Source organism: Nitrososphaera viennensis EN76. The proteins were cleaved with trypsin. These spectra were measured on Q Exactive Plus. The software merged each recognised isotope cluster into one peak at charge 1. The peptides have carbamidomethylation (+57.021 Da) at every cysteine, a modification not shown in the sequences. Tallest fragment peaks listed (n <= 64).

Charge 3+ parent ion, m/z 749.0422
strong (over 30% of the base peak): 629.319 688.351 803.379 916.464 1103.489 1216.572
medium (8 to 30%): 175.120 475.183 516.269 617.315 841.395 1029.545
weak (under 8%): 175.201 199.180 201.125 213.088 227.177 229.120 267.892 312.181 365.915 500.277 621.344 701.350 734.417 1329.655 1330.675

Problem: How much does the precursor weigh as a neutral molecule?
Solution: 2244.105 Da, found by subtracting 1.00728 from the m/z and multiplying the difference by 3.

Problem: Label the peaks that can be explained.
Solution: 175.120: y1 | 199.180: int LI-CO | 201.125: int DL-CO | 213.088: int PD | 227.177: int LI | 229.120: int DL | 312.181: y2 | 475.183: int PDFD | 500.277: b4 | 516.269: y4 | 617.315: y5 | 629.319: b5 | 688.351: y6 | 701.350: int PDFDLI | 803.379: y7 | 841.395: b7 | 916.464: y8 | 1029.545: y9 | 1103.489: b9 | 1216.572: b10 | 1329.655: b11

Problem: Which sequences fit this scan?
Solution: {"KEELEPDFDLIIDATGFHR": "firm, 99%"}

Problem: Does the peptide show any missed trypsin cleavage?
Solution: After K1; 1 in total.

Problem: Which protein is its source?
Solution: NAD(P)/FAD-dependent oxidoreductase (NVIE_030080, A0A060HQ90), residues 115 to 133.